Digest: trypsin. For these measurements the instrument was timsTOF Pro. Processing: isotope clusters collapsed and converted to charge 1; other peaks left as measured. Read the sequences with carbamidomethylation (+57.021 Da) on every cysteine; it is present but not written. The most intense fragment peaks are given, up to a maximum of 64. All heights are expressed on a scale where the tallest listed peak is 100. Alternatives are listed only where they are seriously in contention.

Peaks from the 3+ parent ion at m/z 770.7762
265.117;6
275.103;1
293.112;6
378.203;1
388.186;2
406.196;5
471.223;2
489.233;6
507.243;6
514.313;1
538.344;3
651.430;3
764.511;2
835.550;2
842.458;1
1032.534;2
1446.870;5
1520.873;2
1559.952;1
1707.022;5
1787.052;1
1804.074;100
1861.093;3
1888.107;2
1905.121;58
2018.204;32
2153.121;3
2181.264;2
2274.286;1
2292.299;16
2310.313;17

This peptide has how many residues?
Residue count: 19.

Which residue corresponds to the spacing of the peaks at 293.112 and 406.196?
The separation is 113.084, consistent with leucine or isoleucine (L/I) at residue mass 113.084.

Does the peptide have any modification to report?
None to report.

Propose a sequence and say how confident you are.
EYITPFIRPVMQALLHIIR - 0.99

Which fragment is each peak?
265.117: a2
275.103: b2-H2O
293.112: b2
378.203: a3
388.186: b3-H2O
406.196: b3
489.233: b4-H2O
507.243: b4
514.313: int PFIR
538.344: y4
651.430: y5
764.511: y6
835.550: y7
1446.870: y12
1559.952: y13
1707.022: y14
1787.052: y15-NH3
1804.074: y15
1888.107: y16-NH3
1905.121: y16
2018.204: y17
2181.264: y18
2310.313: p

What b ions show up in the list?
b2, b3 and b4.

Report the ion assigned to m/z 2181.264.
m/z 2181.264 is y18: the last 18 residues (YITPFIRPVMQALLHIIR), charge 1+.